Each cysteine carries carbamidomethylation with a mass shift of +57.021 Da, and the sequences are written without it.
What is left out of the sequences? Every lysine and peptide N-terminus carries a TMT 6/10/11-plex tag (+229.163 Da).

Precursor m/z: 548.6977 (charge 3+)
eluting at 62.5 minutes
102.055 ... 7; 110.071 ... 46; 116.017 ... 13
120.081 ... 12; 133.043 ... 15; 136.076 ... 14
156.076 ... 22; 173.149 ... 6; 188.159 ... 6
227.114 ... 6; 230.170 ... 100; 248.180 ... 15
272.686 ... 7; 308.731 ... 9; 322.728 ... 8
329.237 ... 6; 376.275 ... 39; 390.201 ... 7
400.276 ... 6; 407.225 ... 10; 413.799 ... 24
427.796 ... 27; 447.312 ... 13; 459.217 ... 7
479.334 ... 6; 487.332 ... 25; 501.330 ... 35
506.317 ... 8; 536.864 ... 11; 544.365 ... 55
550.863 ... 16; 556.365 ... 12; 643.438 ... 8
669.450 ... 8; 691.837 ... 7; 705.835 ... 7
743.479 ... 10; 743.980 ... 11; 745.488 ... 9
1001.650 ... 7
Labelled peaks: 376.275 -> y1, 447.312 -> y2, 544.365 -> y3, 272.686 -> y3++, 643.438 -> y4, 322.728 -> b2++, 427.796 -> b4++, 1001.650 -> b5, 501.330 -> b5++, 550.863 -> b6++, 120.081 -> imm(F), 230.170 -> whole tag
Suggested sequence: GKPIFVPAK
Confidence: 99%
Mass error: -1.8 ppm; Bond coverage: 6 of 8; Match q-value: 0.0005; Protein match: CD5 molecule like (CD5L, A6QNW7); Residues the ladder does not order: G1-K2, P3-I4

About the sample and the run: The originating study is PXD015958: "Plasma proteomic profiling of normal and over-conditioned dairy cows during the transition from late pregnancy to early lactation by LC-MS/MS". Organism of origin: Bos taurus. Conditions of this sample: strain: Holstein; material: blood plasma. Proteins were digested with trypsin. What were the spectra measured on? Q Exactive Plus.